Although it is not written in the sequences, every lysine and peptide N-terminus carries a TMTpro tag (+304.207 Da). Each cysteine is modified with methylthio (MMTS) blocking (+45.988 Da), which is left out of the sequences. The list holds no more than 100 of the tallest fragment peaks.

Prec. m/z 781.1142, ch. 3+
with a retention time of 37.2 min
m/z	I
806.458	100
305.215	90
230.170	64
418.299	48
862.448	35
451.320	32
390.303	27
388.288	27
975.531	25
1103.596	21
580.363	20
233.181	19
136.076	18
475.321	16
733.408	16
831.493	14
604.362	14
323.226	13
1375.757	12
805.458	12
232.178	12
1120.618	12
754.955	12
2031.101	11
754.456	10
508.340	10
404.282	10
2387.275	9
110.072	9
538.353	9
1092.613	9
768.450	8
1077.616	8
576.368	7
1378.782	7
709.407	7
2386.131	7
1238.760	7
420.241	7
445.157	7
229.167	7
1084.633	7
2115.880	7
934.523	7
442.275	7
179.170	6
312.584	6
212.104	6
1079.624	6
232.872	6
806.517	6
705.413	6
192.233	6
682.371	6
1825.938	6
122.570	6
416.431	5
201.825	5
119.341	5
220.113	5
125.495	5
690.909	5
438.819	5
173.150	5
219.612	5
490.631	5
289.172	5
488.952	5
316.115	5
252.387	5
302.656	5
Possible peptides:
- IGEEEIQKPEEK (0.99)
Modifications: only the fixed ones
Formula: C85[13C]21H176N18[15N]6O33
Theoretical neutral mass: 2340.3358 Da
Error: -6.4 ppm
Matched intensity: 50%
Taxon: Homo sapiens
Residues whose order the peaks leave open: none
Peak annotations: 305.215 is cleaved tag, 316.115 is int. GEE, 390.303 is a1, 418.299 is b1, 445.157 is int. GEEE, 451.320 is y1, 475.321 is b2, 576.368 is a3, 580.363 is y2, 604.362 is b3, 705.413 is a4, 709.407 is y3, 733.408 is b4, 768.450 is b8^2+, 806.458 is y4, 862.448 is b5, 975.531 is b6, 1103.596 is b7, 1238.760 is y5

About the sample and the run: The sample was obtained from Homo sapiens. Sample conditions: strain: LNCaP; material: nuclear lysate. Proteolysis: trypsin. Fragment spectra were generated by HCD and measured on Orbitrap Exploris 480.